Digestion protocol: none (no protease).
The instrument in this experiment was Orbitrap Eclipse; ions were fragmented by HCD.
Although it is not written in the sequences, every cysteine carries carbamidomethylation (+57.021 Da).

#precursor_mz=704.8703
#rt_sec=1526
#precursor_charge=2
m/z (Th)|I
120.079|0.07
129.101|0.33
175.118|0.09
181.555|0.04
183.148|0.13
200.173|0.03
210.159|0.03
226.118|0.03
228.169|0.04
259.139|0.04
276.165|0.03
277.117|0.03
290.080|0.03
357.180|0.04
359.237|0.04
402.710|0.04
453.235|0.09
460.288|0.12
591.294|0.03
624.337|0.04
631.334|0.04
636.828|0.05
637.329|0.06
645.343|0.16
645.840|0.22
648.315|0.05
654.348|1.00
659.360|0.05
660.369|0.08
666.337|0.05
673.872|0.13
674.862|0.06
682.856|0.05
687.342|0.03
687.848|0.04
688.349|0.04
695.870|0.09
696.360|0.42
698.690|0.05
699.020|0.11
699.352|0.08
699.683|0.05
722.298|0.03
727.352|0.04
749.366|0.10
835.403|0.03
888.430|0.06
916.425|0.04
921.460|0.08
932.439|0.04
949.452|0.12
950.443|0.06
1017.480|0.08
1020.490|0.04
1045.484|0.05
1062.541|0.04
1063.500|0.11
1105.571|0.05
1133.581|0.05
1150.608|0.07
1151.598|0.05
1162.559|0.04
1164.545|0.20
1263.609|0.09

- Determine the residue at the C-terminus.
  It is threonine (T).

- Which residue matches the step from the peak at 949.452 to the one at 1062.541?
  The separation is 113.089, consistent with leucine or isoleucine (L/I) at residue mass 113.084.

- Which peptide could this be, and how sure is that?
  KVFERCELART, high

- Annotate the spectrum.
  120.079 is imm. F, 200.173 is a2, 210.159 is b2-H2O, 228.169 is b2, 259.139 is y2-NH3, 276.165 is y2, 453.235 is y7++, 460.288 is y4, 591.294 is y9++, 636.828 is b10-NH3++, 637.329 is b10-NH3++ M+1, 645.343 is b10++, 645.840 is b10++ M+1, 695.870 is precursor-H2O++, 696.360 is precursor-NH3++, 749.366 is y6, 888.430 is y7-NH3, 921.460 is a7, 932.439 is b7-NH3, 949.452 is b7, 1017.480 is y8-NH3, 1062.541 is b8, 1133.581 is b9, 1164.545 is y9-NH3, 1263.609 is y10-NH3

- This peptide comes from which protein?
  Lysozyme C (LYZ, P61626), residues 19 to 29.

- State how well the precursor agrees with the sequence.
  The mass error is -2.3 ppm, as the calculated m/z is 704.8719.

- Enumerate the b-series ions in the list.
  b2, b7, b8, b9 and b10.